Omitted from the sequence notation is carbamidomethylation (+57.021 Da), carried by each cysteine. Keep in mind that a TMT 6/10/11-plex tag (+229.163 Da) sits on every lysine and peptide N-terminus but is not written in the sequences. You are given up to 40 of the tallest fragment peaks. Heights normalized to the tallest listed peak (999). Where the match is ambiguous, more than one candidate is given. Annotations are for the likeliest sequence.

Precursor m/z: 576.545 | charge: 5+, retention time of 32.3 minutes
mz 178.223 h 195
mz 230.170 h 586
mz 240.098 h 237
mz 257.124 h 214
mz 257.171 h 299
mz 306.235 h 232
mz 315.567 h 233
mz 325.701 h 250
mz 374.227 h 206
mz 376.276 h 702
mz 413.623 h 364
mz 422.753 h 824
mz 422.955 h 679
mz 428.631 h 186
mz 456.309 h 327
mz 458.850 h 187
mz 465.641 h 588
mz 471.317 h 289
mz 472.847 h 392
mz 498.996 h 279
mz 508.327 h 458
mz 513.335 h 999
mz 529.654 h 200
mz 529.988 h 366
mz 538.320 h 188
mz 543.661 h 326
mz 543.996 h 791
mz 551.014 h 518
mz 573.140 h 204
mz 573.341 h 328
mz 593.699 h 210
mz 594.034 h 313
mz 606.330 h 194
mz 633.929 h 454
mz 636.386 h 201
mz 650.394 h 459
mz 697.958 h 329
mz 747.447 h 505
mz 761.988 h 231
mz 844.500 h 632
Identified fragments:
- y1+ +K, 376.276
- y2+ +H, 513.335
- y2++, 257.171
- y3+ +H, 650.394
- y3++, 325.701
- y4+ +P, 747.447
- y4++, 374.227
- y5+ +P, 844.500
- y5++, 422.753
- b2++ +KK, 472.847
- b2+++, 315.567
- b5++ +PPQ, 633.929
- b5+++, 422.955
- b6++ +Q, 697.958
- b6+++, 465.641
- b7++ +Q, 761.988
- b7+++, 508.327
- b8+++ +Q, 551.014
- b9+++ +Q, 593.699
- b10+++ +Q, 636.386
- y8-NH3++, 606.330
- parent-NH3^5, 573.140
- int. QQ, 257.124
- intact tag, 230.170
- parent-NH3^5 isotope, 573.341
- b9+++ isotope, 594.034
Peptide candidates:
1. KKPPQQQQQQQPPHHK, probability 99%
Chemical formula: C117[13C]16H216N34[15N]4O32
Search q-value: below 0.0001
Protein: Ankyrin repeat domain-containing protein 17 (Ankrd17, Q99NH0)
Location: 56-71
Precursor neutral mass: 2877.689 Da

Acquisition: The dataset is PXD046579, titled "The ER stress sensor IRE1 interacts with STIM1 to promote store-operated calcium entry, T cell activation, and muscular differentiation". Organism of origin: Mus musculus. Phosphoproteomic comparison of IRE1 knockout mouse embryonic fibroblasts with knockout cells re-expressing HA-tagged IRE1, grown in 25 mM glucose medium. Biological replicates of both genotypes were TMT-labelled, pooled and analysed in a single multiplexed run after phosphopeptide enrichment. Sample details: strain: mouse embryonic fibroblasts; material: cells; medium: 25 mM glucose medium; extract: Fe-NTA phosphopeptide enrichment; mixed genotypes: IRE1 knockout and IRE1 knockout with IRE1-HA re-expression. Proteins were proteolysed with trypsin. Tandem mass spectra were obtained on Orbitrap Fusion Lumos by means of HCD fragmentation.